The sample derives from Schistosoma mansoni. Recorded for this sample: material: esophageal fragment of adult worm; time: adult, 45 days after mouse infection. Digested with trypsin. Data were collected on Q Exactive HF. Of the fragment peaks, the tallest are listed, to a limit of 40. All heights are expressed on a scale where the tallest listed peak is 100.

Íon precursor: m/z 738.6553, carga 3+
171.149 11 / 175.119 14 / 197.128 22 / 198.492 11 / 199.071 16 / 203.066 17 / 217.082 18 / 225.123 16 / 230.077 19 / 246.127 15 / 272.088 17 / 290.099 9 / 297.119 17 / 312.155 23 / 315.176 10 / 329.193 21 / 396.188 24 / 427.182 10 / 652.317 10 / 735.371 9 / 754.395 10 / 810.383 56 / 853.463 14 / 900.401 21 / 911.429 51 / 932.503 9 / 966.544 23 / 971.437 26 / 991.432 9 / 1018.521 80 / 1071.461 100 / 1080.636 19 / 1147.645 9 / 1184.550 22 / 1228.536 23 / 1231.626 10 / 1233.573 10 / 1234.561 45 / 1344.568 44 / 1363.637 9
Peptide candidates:
#1 [Gln->pyro-Glu]-QISDSEVQC[Carbamidomethyl]IC[Carbamidomethyl]TGTGHEGPR [near certain]
PTMs: cyclisation to pyroglutamate on the N-terminus, carbamidomethylation on C9 and carbamidomethylation on C11
Formula: C88H140N28O35S2
Calculated monoisotopic mass: 2212.9477 Da
Mass error: -1.7 ppm
Intensity explained: 52%
Bonds covered: 11 of 19
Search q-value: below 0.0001
Order not shown by the fragments: Q1-I2, S5-Q8, G13-T14, G15-E17, G18-P19
Assignments:
* 175.119 = y1
* 329.193 = y3
* 652.317 = y6
* 810.383 = y8
* 911.429 = y9
* 1071.461 = y10
* 1184.550 = y11
* 1344.568 = y12
* 225.123 = b2
* 312.155 = b3
* 427.182 = b4
* 197.128 = a2
* 199.071 = internal SE-H2O
* 203.066 = internal SD
* 217.082 = internal SE
* 272.088 = internal SDS-H2O
* 290.099 = internal SDS